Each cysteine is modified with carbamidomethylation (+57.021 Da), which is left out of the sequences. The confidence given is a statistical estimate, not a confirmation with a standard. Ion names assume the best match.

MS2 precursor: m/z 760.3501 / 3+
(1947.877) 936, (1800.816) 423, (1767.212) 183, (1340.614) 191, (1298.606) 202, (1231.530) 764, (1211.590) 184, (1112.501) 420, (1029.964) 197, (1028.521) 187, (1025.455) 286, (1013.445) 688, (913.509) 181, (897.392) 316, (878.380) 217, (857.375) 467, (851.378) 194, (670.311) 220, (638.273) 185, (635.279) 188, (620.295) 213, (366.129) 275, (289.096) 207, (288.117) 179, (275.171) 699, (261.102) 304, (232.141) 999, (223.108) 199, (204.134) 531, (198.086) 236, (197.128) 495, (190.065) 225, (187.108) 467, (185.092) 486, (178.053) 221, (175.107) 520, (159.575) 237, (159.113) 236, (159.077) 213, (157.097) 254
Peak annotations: {"y2 +GK": 204.13, "y9": 1013.45, "y10 +V": 1112.50, "y11 +V": 1211.59, "y12 +S": 1298.61, "y17^2": 851.38, "b2 +VS": 187.11, "b20-NH3^2": 1029.96, "a2": 159.11, "SYD internal": 366.13}
Peptide: VSYDLGSGMASVVSNQNHNDGK (highly likely)
Share of listed intensity explained: 25% | Cleavages seen: 7 of 21 | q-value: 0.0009 | Neutral mass: 2278.028 Da

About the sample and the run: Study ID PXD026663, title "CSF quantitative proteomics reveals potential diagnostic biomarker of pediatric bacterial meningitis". Taxonomy: Homo sapiens. The sample: material: cerebrospinal fluid. The digest was prepared with trypsin. MS/MS acquired on Q Exactive. The peak lists were processed by MaxQuant, which moves fragments of known charge to their 1+ m/z.